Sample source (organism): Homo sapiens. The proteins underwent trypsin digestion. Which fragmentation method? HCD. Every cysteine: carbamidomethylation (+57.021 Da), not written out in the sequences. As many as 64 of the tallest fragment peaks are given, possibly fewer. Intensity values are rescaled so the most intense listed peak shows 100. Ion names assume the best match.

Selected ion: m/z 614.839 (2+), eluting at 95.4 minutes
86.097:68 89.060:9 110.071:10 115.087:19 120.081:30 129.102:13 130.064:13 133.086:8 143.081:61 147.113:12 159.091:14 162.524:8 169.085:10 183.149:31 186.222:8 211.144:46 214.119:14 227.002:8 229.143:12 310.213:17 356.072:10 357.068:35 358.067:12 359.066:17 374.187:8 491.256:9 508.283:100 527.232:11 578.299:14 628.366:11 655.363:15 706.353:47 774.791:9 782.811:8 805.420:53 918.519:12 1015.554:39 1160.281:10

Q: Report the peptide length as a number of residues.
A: A total of 11 residues.

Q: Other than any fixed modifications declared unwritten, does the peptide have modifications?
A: Affirmative: carbamylation on the N-terminus.

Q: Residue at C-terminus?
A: Lysine, symbol K.

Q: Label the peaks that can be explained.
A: 508.283 (y9++), 86.097 (immonium L/I), 143.081 (b1), 805.420 (y7), 706.353 (y6), 211.144 (int PL), 1015.554 (y9), 183.149 (int PL-CO), 115.087 (a1), 310.213 (int PLV), 578.299 (y5), 214.119 (b2), 129.102 (y1-H2O), 147.113 (y1), 918.519 (y8), 491.256 (y4)

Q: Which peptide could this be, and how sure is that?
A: [Carbamyl]-VAPLVQSLCAK - 0.99

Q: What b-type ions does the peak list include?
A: b1 and b2.